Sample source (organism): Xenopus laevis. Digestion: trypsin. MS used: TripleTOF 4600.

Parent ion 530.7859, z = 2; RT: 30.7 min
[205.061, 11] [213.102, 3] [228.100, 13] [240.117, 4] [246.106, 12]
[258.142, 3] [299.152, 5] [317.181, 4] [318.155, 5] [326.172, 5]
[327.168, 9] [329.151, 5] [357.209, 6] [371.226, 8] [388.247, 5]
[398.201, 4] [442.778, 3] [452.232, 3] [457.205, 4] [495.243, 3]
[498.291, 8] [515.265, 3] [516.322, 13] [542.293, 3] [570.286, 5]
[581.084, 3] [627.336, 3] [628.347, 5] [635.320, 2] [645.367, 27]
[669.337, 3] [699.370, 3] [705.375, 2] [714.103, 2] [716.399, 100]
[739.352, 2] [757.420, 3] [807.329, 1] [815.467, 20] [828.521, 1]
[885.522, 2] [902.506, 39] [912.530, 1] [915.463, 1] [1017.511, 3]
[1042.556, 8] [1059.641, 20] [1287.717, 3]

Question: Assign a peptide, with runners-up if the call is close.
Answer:
- SASVAEQQLK | 99%

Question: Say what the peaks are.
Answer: y4 516.322 | y5 645.367 | y6 716.399 | y7 815.467 | y8 902.506 | b3 246.106 | y3-NH3 371.226 | y5-H2O 627.336 | y5-NH3 628.347 | y6-NH3 699.370 | b3-H2O 228.100 | b4-H2O 327.168 | b5-H2O 398.201 | int AEQ 329.151 | int AEQQ 457.205

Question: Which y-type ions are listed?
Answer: y4, y5, y6, y7 and y8.